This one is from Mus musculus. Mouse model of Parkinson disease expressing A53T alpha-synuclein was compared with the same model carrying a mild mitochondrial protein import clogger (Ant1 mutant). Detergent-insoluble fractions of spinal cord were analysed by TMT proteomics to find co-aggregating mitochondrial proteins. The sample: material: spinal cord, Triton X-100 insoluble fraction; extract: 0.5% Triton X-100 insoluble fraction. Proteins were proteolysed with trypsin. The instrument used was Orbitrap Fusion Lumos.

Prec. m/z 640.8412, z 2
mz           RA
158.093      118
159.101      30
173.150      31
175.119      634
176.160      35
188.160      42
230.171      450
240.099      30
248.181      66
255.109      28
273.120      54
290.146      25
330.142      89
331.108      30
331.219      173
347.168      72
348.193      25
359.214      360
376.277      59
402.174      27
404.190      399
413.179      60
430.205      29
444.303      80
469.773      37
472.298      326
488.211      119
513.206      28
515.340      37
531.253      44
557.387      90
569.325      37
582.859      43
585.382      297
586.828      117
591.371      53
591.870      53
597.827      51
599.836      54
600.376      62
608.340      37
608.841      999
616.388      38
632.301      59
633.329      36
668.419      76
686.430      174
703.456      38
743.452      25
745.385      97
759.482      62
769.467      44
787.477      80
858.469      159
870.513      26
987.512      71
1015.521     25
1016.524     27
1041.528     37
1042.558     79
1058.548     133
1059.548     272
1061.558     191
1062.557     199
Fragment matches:
175.119,y(1)
290.146,y(2)
347.168,y(3)
359.214,b(1)
472.298,b(2)
585.382,b(3)
686.430,b(4)
787.477,b(5)
158.093,y(1)-17
273.120,y(2)-17
330.142,y(3)-17
430.205,y(4)-64
531.253,y(5)-64
632.301,y(6)-64
745.385,y(7)-64
858.469,y(8)-64
668.419,b(4)-18
769.467,b(5)-18
870.513,b(6)-64
1042.558,b(8)-64
331.219,a(1)
444.303,a(2)
557.387,a(3)
759.482,a(5)
608.841,precursor-64(2+)
230.171,cleaved tag
Possible sequences: {"(+229.16)-ELLTTM(+15.99)GDR": 0.99}
PTMs: a TMT 6/10/11-plex tag on the N-terminus and oxidation on M6; Precursor mass error: +2.6 ppm; Intensity explained: 64%; Precursor neutral mass: 1279.668 Da